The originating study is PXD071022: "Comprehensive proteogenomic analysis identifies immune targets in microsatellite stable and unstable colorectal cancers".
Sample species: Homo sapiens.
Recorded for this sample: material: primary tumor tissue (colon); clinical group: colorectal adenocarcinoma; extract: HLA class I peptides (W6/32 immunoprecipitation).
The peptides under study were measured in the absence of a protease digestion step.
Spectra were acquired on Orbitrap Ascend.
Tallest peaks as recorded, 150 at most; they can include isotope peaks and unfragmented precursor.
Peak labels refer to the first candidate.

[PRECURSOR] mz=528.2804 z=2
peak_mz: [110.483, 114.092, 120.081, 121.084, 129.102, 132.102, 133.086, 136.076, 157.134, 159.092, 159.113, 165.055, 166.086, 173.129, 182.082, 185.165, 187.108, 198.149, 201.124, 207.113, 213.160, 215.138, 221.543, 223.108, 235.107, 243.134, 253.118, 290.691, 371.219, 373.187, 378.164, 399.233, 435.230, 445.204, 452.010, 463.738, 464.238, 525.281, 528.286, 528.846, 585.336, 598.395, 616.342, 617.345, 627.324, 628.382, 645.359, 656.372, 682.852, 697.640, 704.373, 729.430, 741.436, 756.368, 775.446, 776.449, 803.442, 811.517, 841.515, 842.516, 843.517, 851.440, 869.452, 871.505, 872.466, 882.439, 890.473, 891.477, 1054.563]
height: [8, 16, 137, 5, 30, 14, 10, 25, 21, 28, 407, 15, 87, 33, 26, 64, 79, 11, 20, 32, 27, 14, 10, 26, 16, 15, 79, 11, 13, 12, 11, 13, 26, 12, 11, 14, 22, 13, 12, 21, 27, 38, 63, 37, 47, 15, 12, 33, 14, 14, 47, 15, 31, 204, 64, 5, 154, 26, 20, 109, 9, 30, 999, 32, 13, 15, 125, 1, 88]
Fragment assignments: y7 at 869.452, a2 at 159.113, y6 at 756.368, b7 at 803.442, F immonium at 120.081, b8 at 890.473, y1 at 166.086, b2 at 187.108, y2 at 253.118, int. VL-CO at 185.165, a7 at 775.446, y5 at 627.324, b6 at 656.372, y7-H2O at 851.440, int. VL at 213.160, b5 at 585.336, y7²⁺ at 435.230, y2-H2O at 235.107, a6 at 628.382, int. LE at 243.134, int. LE-CO at 215.138, b8-H2O at 872.466, int. LER at 399.233, a7 iso1 at 776.449, F immonium iso1 at 121.084, b8 iso1 at 891.477
Proposed peptide: SVLERAFSF
Certainty: very strong
Monoisotopic mass: 1054.5447 Da | Matched intensity: 72% | Bond coverage: 7 of 8 | Source protein: Unconventional myosin-Ib (MYO1B, O43795) | Position in protein: 318-326